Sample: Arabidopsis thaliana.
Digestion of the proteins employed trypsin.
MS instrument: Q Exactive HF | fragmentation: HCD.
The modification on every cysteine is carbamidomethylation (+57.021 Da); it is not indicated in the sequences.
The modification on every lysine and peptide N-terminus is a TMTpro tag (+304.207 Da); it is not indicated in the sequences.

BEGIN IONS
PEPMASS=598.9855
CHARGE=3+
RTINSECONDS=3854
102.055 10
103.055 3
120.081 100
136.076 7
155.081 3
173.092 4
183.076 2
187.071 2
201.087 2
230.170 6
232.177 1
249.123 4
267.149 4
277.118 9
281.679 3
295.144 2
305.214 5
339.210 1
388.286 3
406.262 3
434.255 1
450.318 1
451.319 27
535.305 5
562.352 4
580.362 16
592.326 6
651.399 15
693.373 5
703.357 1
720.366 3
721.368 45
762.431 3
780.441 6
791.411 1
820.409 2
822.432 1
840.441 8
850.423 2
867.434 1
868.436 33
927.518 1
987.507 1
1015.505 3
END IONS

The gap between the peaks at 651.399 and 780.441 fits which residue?
The residue mass of glutamate (E) is 129.043, which matches the gap of 129.042.

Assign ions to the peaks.
102.055 is Imm-E | 120.081 is Imm-F | 173.092 is int EA-CO | 183.076 is int EA-H2O | 187.071 is int EG | 201.087 is int EA | 249.123 is int EF-CO | 267.149 is int FF-CO | 277.118 is int EF | 281.679 is y2-H2O++ | 295.144 is int FF | 305.214 is intact tag | 406.262 is b1 | 451.319 is y1 | 535.305 is b2 | 562.352 is y2-H2O | 580.362 is y2 | 592.326 is b3 | 651.399 is y3 | 693.373 is a4 | 703.357 is b4-H2O | 721.368 is b4 | 762.431 is y4-H2O | 780.441 is y4 | 840.441 is a5 | 850.423 is b5-H2O | 868.436 is b5 | 927.518 is y5 | 987.507 is a6 | 1015.505 is b6

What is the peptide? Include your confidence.
TEGEFFEAEK (confidence 99%)